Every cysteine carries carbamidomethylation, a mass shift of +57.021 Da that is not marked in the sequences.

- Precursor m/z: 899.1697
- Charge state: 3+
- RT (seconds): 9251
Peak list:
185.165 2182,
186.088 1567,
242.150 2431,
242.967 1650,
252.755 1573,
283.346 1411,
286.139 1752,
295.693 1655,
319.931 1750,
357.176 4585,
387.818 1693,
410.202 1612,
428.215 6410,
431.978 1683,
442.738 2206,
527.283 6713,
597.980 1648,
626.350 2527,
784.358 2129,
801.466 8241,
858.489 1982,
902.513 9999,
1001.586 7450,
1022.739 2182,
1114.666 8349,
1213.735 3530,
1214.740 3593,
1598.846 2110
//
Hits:
1) ADVAAVVMQEGLANLVLVTPAMTLLR - 0.90
Mods: none
Precursor mass error: +2.2 ppm
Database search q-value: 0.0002
Source protein: Protein pelota homolog (pelo, A0A8P4KBG5)
Residues: 137-162
Precursor neutral mass: 2694.487 Da
Annotation:
int AN 186.088
int VAA 242.150
b3 286.139
b4 357.176
b5-H2O 410.202
b5 428.215
b6 527.283
b7 626.350
y7 801.466
y8 902.513
y9 1001.586
y10 1114.666
y11 1213.735
y11 13C 1214.740

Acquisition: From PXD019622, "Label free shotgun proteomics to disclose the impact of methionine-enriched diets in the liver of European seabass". In terms of species, the sample is from Dicentrarchus labrax. Sample details: material: liver; time: 85 days of feeding. Protein digestion was performed with trypsin. Spectra were acquired on Q Exactive.